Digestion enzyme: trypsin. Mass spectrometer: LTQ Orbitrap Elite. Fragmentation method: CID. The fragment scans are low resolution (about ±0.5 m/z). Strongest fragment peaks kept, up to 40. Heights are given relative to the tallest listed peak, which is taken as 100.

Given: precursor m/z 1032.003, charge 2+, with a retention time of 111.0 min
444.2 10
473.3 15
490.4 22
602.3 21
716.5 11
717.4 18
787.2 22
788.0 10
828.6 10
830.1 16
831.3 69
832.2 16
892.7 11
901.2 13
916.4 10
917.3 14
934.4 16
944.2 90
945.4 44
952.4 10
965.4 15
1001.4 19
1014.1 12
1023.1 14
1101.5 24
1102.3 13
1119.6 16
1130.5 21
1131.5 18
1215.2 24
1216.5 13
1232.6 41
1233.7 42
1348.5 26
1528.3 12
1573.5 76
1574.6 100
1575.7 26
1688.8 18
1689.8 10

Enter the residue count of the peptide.
18 residues.

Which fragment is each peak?
* 602.3 = y5
* 717.4 = y6
* 831.3 = y7
* 944.2 = y8
* 1130.5 = y10
* 1233.7 = y11
* 1348.5 = y12
* 1573.5 = y14
* 901.2 = y16^2
* 490.4 = b4
* 1119.6 = b10
* 1232.6 = b11
* 1216.5 = y11-NH3
* 916.4 = b8-NH3
* 1101.5 = b10-H2O
* 473.3 = y4 or b4-NH3
* 1023.1 = precursor-H2O^2
* 832.2 = y7 isotope
* 945.4 = y8 isotope
* 1131.5 = y10 isotope

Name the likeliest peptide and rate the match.
VYLNPQDCSVINDEALNR (99%)

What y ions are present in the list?
y5, y6, y7, y8, y10, y11, y12, y14 and y16.